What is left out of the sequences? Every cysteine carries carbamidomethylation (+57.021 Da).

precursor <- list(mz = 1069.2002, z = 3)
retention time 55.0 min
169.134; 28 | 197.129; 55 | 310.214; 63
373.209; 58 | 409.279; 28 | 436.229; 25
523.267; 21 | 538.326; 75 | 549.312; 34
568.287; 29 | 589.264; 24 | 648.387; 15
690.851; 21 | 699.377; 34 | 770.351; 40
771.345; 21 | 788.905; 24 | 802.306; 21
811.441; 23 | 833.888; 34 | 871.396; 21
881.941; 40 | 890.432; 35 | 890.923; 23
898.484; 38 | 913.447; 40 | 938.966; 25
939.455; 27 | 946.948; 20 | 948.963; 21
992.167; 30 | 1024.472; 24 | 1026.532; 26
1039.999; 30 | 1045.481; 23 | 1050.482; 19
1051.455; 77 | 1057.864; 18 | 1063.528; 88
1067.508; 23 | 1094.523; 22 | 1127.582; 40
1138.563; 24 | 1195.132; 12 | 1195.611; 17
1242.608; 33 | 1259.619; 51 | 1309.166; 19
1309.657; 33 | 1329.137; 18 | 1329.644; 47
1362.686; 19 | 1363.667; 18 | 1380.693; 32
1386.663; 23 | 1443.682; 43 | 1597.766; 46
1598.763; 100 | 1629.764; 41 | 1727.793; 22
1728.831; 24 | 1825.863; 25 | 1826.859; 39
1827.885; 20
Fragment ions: 169.134 int. PV-CO, 197.129 int. PV, 436.229 y3, 549.312 y4, 589.264 b5, 648.387 y5, 690.851 b12++, 788.905 b14++, 811.441 y6, 881.941 b15++, 898.484 y7, 913.447 y15++, 938.966 b16++, 948.963 y16++, 1026.532 y8, 1039.999 b18++, 1050.482 b9-NH3, 1063.528 prec-NH3+++, 1067.508 b9, 1127.582 y9, 1138.563 y19++, 1242.608 y10, 1259.619 y21++, 1309.166 y22++, 1309.657 b11, 1329.137 b23++, 1329.644 y11, 1362.686 b12-H2O, 1363.667 b12-NH3, 1380.693 b12, 1443.682 y12, 1629.764 y13, 1728.831 y14, 1825.863 y15, 1826.859 y15 iso1
Sequences that fit: {"TMENLVELHNKAPVWNSDTQSYVLNFR": "99%"}
Theoretical neutral mass: 3204.5662 Da; Mass error: +3.9 ppm; Matched intensity: 53%; Bond coverage: 18 of 26; Protein: Tubby-related protein 3 (TULP3, O75386); Location: 354-380; Organism: Homo sapiens; Measured neutral mass: 3204.579 Da

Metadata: Species: Homo sapiens. Proteins were proteolysed with trypsin. Fragmentation by HCD.